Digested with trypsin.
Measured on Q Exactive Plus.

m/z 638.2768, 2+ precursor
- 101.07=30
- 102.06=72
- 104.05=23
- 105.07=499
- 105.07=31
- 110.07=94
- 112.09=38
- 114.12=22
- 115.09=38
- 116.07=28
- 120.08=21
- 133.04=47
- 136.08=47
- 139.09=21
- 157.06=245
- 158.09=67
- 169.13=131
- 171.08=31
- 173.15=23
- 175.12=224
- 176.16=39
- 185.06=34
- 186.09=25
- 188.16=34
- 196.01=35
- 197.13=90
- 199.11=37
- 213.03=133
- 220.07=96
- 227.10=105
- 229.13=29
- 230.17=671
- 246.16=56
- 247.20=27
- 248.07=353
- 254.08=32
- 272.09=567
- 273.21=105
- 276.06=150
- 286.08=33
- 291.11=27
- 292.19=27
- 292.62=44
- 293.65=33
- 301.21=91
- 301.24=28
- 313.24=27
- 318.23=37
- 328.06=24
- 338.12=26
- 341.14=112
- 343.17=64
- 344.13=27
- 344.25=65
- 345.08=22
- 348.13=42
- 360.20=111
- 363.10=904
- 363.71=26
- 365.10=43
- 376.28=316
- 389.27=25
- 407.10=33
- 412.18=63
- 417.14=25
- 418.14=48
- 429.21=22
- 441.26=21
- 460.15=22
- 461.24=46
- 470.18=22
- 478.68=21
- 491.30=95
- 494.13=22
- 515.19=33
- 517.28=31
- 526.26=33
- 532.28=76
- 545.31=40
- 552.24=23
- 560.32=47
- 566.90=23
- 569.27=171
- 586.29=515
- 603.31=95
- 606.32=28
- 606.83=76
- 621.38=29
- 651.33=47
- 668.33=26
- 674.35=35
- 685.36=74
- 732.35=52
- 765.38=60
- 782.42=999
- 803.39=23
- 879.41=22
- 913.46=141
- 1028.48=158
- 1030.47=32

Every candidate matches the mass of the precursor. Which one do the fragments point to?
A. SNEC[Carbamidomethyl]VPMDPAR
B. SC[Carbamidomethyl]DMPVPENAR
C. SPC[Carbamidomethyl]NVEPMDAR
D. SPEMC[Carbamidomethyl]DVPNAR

B. Matched b and y ions stand at 2 for A, 12 for B, 2 for C and 3 for D.

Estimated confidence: 99%
Fragment assignments:
102.06 → immonium E
104.05 → immonium M
112.09 → immonium R-NH3
133.04 → immonium C(cam)
158.09 → y1-NH3
169.13 → internal-PV-CO
175.12 → y1
186.09 → internal-NA
197.13 → internal-PV
199.11 → internal-PE-CO
220.07 → a2
227.10 → internal-PE
229.13 → y2-NH3
246.16 → y2
248.07 → b2
276.06 → internal-C[Carbamidomethyl]D
293.65 → y5(2+)
341.14 → internal-PEN
343.17 → y3-NH3
344.13 → internal-DMP
345.08 → b3-H2O
360.20 → y3
363.10 → b3
407.10 → internal-C[Carbamidomethyl]DM
412.18 → internal-PENA
494.13 → b4
569.27 → y5-NH3
586.29 → y5
668.33 → y6-NH3
685.36 → y6
765.38 → y7-NH3
782.42 → y7
913.46 → y8
1028.48 → y9